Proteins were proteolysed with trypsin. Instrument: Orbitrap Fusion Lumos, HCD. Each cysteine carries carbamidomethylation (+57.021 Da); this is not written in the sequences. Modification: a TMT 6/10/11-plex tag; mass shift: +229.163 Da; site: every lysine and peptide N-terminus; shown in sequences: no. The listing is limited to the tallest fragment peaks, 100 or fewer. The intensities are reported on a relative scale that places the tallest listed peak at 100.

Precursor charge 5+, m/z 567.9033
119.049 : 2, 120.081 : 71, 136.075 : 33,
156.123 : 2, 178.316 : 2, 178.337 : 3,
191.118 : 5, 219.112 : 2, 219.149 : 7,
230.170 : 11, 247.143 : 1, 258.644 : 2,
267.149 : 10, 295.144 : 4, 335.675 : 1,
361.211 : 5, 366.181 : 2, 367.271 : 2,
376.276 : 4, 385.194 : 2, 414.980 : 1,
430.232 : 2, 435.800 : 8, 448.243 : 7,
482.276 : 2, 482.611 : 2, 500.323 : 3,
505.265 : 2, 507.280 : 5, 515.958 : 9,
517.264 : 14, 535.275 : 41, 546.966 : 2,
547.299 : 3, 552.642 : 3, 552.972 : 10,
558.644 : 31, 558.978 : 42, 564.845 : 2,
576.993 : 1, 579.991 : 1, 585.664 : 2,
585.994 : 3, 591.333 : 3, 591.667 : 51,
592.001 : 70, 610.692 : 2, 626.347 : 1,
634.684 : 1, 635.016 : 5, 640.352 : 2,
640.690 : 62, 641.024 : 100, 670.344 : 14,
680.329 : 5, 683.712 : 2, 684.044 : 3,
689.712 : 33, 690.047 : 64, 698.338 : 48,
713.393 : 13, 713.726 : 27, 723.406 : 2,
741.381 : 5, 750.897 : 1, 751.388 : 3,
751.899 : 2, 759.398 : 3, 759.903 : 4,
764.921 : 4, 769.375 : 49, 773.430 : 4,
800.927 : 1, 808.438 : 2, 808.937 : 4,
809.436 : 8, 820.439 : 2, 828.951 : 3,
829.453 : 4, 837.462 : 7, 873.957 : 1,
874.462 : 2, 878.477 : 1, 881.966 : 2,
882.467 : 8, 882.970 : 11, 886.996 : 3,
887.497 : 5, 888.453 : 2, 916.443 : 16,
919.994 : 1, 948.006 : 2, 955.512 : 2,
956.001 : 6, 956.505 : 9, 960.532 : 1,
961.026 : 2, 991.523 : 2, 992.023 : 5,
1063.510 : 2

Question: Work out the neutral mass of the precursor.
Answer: From (m/z − 1.00728) × 5 we get 2834.480 Da.

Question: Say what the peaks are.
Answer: 376.276 y1, 367.271 y2++, 435.800 y3++, 500.323 y4++, 564.845 y5++, 482.276 y7+++, 773.430 y8++, 515.958 y8+++, 837.462 y9++, 558.644 y9+++, 886.996 y10++, 591.667 y10+++, 960.532 y11++, 640.690 y11+++, 689.712 y12+++, 713.393 y13+++, 361.211 b1, 448.243 b2, 535.275 b3, 698.338 b4, 769.375 b5, 916.443 b6, 1063.510 b7, 764.921 y8-NH3++, 828.951 y9-NH3++, 878.477 y10-NH3++, 430.232 b2-H2O, 517.264 b3-H2O, 680.329 b4-H2O, 507.280 a3, 670.344 a4, 741.381 a5, 888.453 a6, 191.118 int. AF-CO, 219.112 int. AF, 219.149 int. FV-CO, 247.143 int. FV, 267.149 int. FF-CO, 295.144 int. FF, 366.181 int. AFF, 120.081 immonium F, 136.075 immonium Y, 230.170 whole tag, 482.611 y7+++ isotope, 558.978 y9+++ isotope, 592.001 y10+++ isotope, 641.024 y11+++ isotope, 690.047 y12+++ isotope, 713.726 y13+++ isotope, 829.453 y9-NH3++ isotope, 887.497 y10++ isotope, 961.026 y11++ isotope

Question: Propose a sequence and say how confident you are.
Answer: MSSYAFFVQTCREEHKK, probability 99%